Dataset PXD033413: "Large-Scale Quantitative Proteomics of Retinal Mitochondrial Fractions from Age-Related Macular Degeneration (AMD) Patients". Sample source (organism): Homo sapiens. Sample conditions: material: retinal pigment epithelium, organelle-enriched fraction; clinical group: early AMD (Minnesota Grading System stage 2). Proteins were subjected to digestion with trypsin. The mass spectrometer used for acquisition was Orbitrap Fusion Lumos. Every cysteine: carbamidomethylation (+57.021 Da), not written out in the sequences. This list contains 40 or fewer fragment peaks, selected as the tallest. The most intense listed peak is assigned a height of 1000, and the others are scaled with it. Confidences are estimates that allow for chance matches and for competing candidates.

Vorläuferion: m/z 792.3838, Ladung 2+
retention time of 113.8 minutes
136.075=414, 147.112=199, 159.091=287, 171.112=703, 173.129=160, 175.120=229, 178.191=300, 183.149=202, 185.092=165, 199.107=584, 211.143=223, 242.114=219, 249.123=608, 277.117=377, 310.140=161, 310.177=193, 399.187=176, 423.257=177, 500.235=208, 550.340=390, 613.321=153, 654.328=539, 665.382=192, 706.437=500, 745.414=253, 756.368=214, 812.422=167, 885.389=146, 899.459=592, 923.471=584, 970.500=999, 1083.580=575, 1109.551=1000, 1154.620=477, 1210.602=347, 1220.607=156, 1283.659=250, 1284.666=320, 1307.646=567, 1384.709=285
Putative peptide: FEPTWEELELYK
Reliability: very high, 99%
Competing matches: none in contention
PTMs: none; Molecular formula: C76H106N14O23; Mass error: -1.6 ppm; Intensity explained: 38%; Bonds covered: 8 of 11; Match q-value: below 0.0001; Source protein: GDP-fucose protein O-fucosyltransferase 2 (POFUT2, Q9Y2G5); Residues: 352-363; Taxon: Homo sapiens
Explained peaks: y1 (147.112); y2 (310.177); y3 (423.257); y5 (665.382); y7 (923.471); y8 (1109.551); y9 (1210.602); y10 (1307.646); y10++ (654.328); b2 (277.117); a2 (249.123); immonium Y (136.075); immonium W (159.091)
Probably co-isolated: TPTEALASFDYIVR (2+), giving y1 (175.120); b2 (199.107); b5 (500.235); b6 (613.321); y7 (899.459); y8 (970.500); y9 (1083.580); y10 (1154.620); y11 (1283.659); y12 (1384.709)